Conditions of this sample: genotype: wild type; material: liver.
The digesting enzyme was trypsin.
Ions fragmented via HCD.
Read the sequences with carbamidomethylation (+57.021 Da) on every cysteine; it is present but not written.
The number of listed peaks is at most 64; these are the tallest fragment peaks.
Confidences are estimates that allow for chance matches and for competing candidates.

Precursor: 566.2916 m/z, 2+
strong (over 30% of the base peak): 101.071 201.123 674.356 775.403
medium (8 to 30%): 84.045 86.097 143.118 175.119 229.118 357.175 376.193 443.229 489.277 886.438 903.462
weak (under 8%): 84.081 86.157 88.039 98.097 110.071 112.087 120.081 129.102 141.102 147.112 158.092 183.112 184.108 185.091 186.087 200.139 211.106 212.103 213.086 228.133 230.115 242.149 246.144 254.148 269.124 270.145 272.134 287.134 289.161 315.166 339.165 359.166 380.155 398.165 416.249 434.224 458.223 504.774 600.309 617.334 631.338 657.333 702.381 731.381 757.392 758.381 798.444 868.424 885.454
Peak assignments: y1 = 175.119, y2 = 289.161, y3 = 376.193, y4 = 489.277, y5 = 617.334, y6 = 674.356, y7 = 775.403, y8 = 903.462, b2 = 229.118, b3 = 357.175, b4 = 458.223, y1-17 = 158.092, y2-17 = 272.134, y3-17 = 359.166, y5-17 = 600.309, y6-17 = 657.333, y7-18 = 757.392, y7-17 = 758.381, y8-18 = 885.454, y8-17 = 886.438, y8-18^2 = 443.229, b2-18 = 211.106, b3-18 = 339.165, a1 = 88.039, a2 = 201.123, int. GQ = 186.087, int. QT-18 = 212.103, int. QT = 230.115, int. LQ = 242.149, int. QTG-18 = 269.124, int. QTG = 287.134, int. ISN = 315.166, imm(Q-17) = 84.045, imm(L/I) = 86.097, imm(Q) = 101.071, imm(R-17) = 112.087
Proposed peptide: DLQTGQISNR, probability 0.99
Molecular formula: C45H78N16O18; Bond coverage: 8 of 9; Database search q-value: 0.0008; Termini: one end was not made by the enzyme; Order not shown by the fragments: D1-L2